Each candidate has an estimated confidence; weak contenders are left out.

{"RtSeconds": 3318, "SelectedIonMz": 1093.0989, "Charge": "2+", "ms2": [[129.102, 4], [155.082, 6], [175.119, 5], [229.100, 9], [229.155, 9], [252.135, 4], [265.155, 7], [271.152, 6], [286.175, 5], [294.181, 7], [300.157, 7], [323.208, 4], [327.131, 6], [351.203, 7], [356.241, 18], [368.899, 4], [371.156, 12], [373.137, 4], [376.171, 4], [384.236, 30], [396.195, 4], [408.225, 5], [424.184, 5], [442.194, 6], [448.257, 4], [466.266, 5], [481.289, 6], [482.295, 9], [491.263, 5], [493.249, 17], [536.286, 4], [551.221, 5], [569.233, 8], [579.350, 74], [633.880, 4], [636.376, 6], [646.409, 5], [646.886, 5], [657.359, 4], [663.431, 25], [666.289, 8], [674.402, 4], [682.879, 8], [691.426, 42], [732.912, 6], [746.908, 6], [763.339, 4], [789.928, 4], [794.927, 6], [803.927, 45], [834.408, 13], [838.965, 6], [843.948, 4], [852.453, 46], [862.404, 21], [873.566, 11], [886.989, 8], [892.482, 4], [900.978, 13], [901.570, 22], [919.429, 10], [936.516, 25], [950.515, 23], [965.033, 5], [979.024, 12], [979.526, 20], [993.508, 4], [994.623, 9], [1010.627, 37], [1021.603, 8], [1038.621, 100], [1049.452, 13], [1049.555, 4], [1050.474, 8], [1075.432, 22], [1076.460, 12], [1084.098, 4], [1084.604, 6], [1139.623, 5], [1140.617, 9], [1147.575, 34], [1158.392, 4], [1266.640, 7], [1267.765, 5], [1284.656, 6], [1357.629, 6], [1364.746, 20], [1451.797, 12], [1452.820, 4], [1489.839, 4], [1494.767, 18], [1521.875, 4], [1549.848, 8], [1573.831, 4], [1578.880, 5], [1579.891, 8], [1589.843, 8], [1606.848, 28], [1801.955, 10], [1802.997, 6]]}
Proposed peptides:
- RGGLPPLPLHPGGDQGGPPVGPL (confidence 99%)
Formula: C99H157N29O27
Protein: Actin nucleation-promoting factor WAS (WAS, P42768)
Position in protein: 171-193
Taxon: Homo sapiens
Residues the ladder does not order: R1-G3, P6-L7, P8-L9, P11-G12, G13-D14, P22-L23
Fragment annotation: int. PG = 155.082, y2 = 229.155, int. GPP = 252.135, b3 = 271.152, y3 = 286.175, int. PPV = 294.181, int. PGGD = 327.131, int. GPPV = 351.203, a4 = 356.241, b4 = 384.236, int. PPVGP = 448.257, b5 = 481.289, y5 = 482.295, y6 = 579.350, y7 = 636.376, a7 = 663.431, b7-NH3 = 674.402, b14++ = 682.879, b7 = 691.426, b15++ = 746.908, b17-H2O++ = 794.927, b17++ = 803.927, b18-NH3++ = 843.948, b18++ = 852.453, a9 = 873.566, b19++ = 900.978, b9 = 901.570, b20++ = 950.515, b21++ = 979.024, b21++ isotope = 979.526, y11 = 993.508, a10 = 1010.627, b10-NH3 = 1021.603, b10 = 1038.621, parent-H2O++ = 1084.098, parent-H2O++ isotope = 1084.604, y13 = 1147.575, b14 = 1364.746, y16 = 1494.767, b17 = 1606.848, y19 = 1801.955

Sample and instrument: The sample was prepared from Homo sapiens. Recorded for this sample: clinical group: histologically normal; time: adult; material: monocytes; extract: basic reversed-phase peptide fractionation; method: basic reversed-phase fractionation, LTQ Orbitrap Elite; fraction: 17. Peptide fragmentation: HCD.